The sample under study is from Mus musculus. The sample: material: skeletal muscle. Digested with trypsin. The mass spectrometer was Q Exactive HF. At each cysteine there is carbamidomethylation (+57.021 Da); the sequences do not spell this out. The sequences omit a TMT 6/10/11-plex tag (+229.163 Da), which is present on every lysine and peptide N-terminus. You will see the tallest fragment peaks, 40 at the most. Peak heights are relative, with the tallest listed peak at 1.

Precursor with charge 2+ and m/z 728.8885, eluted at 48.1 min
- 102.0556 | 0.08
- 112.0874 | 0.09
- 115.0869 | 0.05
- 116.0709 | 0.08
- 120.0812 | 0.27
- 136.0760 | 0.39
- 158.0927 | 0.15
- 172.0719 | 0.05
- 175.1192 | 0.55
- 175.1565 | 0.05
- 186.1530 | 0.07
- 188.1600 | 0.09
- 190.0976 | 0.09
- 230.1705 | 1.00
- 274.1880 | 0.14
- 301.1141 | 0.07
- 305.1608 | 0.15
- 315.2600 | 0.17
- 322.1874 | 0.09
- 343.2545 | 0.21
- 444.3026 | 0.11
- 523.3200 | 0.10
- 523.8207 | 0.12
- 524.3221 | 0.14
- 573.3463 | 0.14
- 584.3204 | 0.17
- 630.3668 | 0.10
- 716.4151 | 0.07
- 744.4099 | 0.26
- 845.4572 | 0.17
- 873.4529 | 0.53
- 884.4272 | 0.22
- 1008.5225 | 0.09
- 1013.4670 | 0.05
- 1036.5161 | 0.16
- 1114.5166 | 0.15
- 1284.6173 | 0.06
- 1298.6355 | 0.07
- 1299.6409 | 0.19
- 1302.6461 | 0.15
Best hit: LTEGNEYVFR
Match probability: 0.99
Close rivals: -
Mods: only the fixed ones; Precursor mass error: +4.4 ppm; Intensity explained: 80%; Bonds covered: 9 of 9; Protein: Titin (Ttn, A2ASS6); Position in protein: 31685-31694; Organism: Mus musculus; Observed mass: 1455.762 Da; Stretches of unproven order: none
What each peak is:
- 102.0556 | 0.08 "imm. E"
- 112.0874 | 0.09 "imm. R-NH3"
- 115.0869 | 0.05 "unknown"
- 116.0709 | 0.08 "unknown"
- 120.0812 | 0.27 "imm. F"
- 136.0760 | 0.39 "imm. Y"
- 158.0927 | 0.15 "y1-NH3+"
- 172.0719 | 0.05 "internal GN"
- 175.1192 | 0.55 "y1+"
- 175.1565 | 0.05 "unknown"
- 186.1530 | 0.07 "unknown"
- 188.1600 | 0.09 "unknown"
- 190.0976 | 0.09 "unknown"
- 230.1705 | 1.00 "whole tag"
- 274.1880 | 0.14 "unknown"
- 301.1141 | 0.07 "internal EGN"
- 305.1608 | 0.15 "y2-NH3+"
- 315.2600 | 0.17 "a1+"
- 322.1874 | 0.09 "y2+"
- 343.2545 | 0.21 "b1+"
- 444.3026 | 0.11 "b2+"
- 523.3200 | 0.10 "unknown"
- 523.8207 | 0.12 "unknown"
- 524.3221 | 0.14 "unknown"
- 573.3463 | 0.14 "b3+"
- 584.3204 | 0.17 "y4+"
- 630.3668 | 0.10 "b4+"
- 716.4151 | 0.07 "a5+"
- 744.4099 | 0.26 "b5+"
- 845.4572 | 0.17 "a6+"
- 873.4529 | 0.53 "b6+"
- 884.4272 | 0.22 "y7+"
- 1008.5225 | 0.09 "a7+"
- 1013.4670 | 0.05 "y8+"
- 1036.5161 | 0.16 "b7+"
- 1114.5166 | 0.15 "y9+"
- 1284.6173 | 0.06 "unknown"
- 1298.6355 | 0.07 "unknown"
- 1299.6409 | 0.19 "unknown"
- 1302.6461 | 0.15 "unknown"